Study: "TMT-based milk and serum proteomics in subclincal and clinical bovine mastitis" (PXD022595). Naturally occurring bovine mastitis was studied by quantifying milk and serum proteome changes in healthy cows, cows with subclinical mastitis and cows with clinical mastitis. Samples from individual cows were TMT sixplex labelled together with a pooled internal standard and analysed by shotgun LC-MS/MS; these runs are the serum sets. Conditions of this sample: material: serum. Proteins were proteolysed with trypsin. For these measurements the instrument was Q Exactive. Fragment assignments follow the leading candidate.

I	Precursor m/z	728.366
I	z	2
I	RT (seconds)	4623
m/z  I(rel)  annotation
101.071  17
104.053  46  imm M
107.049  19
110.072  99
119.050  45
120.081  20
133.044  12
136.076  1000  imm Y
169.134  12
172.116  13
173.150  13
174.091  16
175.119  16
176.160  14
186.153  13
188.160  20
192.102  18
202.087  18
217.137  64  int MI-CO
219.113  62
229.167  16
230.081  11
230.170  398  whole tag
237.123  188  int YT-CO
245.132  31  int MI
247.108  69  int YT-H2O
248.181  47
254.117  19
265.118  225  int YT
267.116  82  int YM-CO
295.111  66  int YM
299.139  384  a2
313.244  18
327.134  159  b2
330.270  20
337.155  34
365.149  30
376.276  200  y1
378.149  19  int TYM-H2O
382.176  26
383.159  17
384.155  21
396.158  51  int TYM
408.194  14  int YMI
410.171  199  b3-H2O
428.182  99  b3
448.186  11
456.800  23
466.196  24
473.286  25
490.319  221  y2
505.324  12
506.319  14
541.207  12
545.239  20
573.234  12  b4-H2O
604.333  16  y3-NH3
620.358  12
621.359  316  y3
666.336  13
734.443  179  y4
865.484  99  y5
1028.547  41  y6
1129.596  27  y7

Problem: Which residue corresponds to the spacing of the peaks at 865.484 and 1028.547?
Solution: Delta = 163.063; match: tyrosine (Y) (residue mass 163.063).

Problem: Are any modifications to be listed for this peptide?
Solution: Yes, the peptide bears a TMT 6/10/11-plex tag on K9.

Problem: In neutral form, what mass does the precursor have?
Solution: Mass (neutral) 1454.717 Da, computed as (m/z − 1.00728) × 2.

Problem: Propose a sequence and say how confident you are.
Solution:
* YYTYMIMNK(tmt) (prob. 0.99)

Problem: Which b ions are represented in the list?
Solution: b2 and b3.

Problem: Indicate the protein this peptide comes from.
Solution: Complement C3 (C3, Q2UVX4), residues 487 to 495.